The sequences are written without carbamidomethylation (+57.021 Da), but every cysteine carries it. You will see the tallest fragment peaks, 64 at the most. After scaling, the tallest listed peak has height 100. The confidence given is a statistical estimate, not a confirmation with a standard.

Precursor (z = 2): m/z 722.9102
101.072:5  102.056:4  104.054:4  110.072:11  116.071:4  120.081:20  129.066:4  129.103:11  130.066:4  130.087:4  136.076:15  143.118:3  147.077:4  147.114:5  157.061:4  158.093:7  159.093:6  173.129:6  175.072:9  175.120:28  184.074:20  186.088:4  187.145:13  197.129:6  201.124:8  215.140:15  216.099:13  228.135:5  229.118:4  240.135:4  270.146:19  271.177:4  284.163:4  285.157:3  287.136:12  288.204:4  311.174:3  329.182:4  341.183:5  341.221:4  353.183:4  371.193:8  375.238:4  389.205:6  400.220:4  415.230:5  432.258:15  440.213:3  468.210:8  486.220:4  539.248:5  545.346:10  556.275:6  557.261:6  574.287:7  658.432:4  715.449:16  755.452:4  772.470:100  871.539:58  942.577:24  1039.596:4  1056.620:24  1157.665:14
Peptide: SSLTNAVGGLLGSIR, probability 0.99
Molecular formula: C61H109N19O21; Error: +0.9 ppm; Bond coverage: 13 of 14; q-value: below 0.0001; Taxon: Neurospora crassa; Precursor neutral mass: 1443.806 Da; Order not shown by the fragments: none
Matched peaks: y(1) at 175.120 | y(2) at 288.204 | y(3) at 375.238 | y(4) at 432.258 | y(5) at 545.346 | y(6) at 658.432 | y(7) at 715.449 | y(8) at 772.470 | y(9) at 871.539 | y(10) at 942.577 | y(11) at 1056.620 | y(12) at 1157.665 | b(2) at 175.072 | b(4) at 389.205 | b(6) at 574.287 | y(1)-NH3 at 158.093 | y(2)-NH3 at 271.177 | y(4)-NH3 at 415.230 | y(11)-NH3 at 1039.596 | b(2)-H2O at 157.061 | b(3)-H2O at 270.146 | b(4)-H2O at 371.193 | b(5)-NH3 at 486.220 | b(6)-H2O at 556.275 | b(6)-NH3 at 557.261 | a(2) at 147.077 | internal SL-CO at 173.129 | internal NA at 186.088 | internal LT-CO at 187.145 | internal LT-H2O at 197.129 | internal SL at 201.124 | internal LT at 215.140 | internal TN at 216.099 | internal AVG at 228.135 | internal NAV at 285.157 | internal TNA at 287.136 | internal LTN-H2O at 311.174 | internal LTN at 329.182 | internal GGLL at 341.221 | internal LTNA at 400.220

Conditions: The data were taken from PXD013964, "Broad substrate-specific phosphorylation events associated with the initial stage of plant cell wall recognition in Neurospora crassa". Sample species: Neurospora crassa. Recorded for this sample: strain: FGSC 2489; genotype: wild type; medium: Vogel's salts, pre-grown on 2% sucrose; treatment: cellobiose; dose: 0.5%; time: 2 minute. Enzymatic digestion was performed using trypsin. MS instrument: Q Exactive.